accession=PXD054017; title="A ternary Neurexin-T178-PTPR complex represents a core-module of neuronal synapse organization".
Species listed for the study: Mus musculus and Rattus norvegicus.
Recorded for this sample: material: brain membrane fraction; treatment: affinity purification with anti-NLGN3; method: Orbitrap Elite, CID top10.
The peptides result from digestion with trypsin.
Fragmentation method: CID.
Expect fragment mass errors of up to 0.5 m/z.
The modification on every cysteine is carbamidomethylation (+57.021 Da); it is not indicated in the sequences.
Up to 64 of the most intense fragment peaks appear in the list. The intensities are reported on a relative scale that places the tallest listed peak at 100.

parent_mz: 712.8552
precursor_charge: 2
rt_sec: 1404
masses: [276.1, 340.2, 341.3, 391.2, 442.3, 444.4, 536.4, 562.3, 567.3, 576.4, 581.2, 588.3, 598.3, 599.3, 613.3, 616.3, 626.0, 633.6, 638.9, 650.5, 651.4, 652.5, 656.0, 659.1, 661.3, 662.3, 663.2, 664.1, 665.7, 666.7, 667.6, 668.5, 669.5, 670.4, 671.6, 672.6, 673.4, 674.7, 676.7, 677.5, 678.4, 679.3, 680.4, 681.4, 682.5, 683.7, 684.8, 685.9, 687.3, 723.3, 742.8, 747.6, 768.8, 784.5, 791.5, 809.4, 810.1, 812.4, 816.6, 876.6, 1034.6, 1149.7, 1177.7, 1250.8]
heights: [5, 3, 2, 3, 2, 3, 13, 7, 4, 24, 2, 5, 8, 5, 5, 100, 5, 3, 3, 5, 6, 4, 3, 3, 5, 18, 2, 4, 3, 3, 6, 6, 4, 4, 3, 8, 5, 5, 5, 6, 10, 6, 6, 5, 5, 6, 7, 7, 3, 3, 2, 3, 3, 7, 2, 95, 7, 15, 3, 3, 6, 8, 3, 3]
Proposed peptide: no reliable match